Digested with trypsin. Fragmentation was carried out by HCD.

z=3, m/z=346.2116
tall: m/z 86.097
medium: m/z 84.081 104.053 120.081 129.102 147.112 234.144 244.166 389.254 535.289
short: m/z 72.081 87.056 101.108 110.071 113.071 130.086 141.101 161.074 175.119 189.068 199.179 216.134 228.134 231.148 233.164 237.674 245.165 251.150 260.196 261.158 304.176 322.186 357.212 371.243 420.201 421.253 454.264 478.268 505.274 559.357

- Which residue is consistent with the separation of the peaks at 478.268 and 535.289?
  The gap equals 57.021 and corresponds to glycine (G), which has a residue mass of 57.021.

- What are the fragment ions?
  147.112 = y1 +K, 234.144 = y2 +S, 478.268 = y4 +MI, 535.289 = y5 +G, 389.254 = b3 +KLF, 559.357 = b5 +IG, 129.102 = y1-H2O, 130.086 = y1-NH3, 216.134 = y2-H2O, 371.243 = b3-H2O, 101.108 = a1, 161.074 = GM-CO internal, 189.068 = GM internal, 233.164 = LF-CO internal, 261.158 = LF internal, 84.081 = imm. K-NH3, 86.097 = imm. L/I, 104.053 = imm. M, 120.081 = imm. F

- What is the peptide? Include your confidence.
  KLFIGMISK, 0.99

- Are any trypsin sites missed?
  1 missed, following K1.

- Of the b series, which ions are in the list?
  b3 and b5.

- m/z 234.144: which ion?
  The ion y2 accounts for m/z 234.144: the last 2 residues (SK), charge 1+.

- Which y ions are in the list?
  y1, y2, y4 and y5.